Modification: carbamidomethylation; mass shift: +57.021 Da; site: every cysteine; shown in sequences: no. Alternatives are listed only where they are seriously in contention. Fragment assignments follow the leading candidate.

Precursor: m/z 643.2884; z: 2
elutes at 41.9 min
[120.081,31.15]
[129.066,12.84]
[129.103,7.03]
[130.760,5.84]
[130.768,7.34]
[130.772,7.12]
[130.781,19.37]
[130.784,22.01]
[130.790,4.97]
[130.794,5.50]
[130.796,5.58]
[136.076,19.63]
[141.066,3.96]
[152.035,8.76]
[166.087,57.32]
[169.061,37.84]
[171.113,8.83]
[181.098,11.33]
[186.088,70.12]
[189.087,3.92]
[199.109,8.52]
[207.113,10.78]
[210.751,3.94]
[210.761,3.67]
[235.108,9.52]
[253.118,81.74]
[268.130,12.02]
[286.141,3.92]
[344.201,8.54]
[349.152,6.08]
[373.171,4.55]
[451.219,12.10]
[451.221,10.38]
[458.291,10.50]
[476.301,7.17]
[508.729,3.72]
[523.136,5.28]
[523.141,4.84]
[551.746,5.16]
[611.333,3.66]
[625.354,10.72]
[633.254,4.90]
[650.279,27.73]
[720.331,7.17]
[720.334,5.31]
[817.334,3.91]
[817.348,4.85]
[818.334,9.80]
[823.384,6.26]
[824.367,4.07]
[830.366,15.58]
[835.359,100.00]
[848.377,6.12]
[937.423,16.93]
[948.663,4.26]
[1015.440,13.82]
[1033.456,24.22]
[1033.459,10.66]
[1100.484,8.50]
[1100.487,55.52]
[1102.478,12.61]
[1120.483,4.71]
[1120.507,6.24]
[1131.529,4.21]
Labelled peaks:
166.087	y1
253.118	y2
451.219	y4
823.384	y7
937.423	y8
1100.487	y9
186.088	b2
349.152	b3
720.331	b6
835.359	b7
1033.459	b9
1120.483	b10
235.108	y2-H2O
169.061	b2-NH3
817.348	b7-H2O
818.334	b7-NH3
1015.440	b9-H2O
1102.478	b10-H2O
551.746	b10-H2O 2+
171.113	internal-PT-CO
181.098	internal-PT-H2O
189.087	internal-TS
199.109	internal-PT
268.130	internal-PTS-H2O
286.141	internal-PTS
373.171	internal-KED
120.081	F immonium
136.076	Y immonium
Candidate sequences:
1. GQYNKEDPTSF [confident, 99%]
Mods: none; Calculated mass: 1284.5622 Da; Share of listed intensity explained: 67%; Cleavages seen: 7 of 10; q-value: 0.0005; Residues whose order the peaks leave open: G1-Q2, K5-E6, P8-T9

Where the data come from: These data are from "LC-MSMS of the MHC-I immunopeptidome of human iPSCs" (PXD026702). Source species: Homo sapiens. The peptides under study were measured in the absence of a protease digestion step. The mass spectrometer was Q Exactive HF.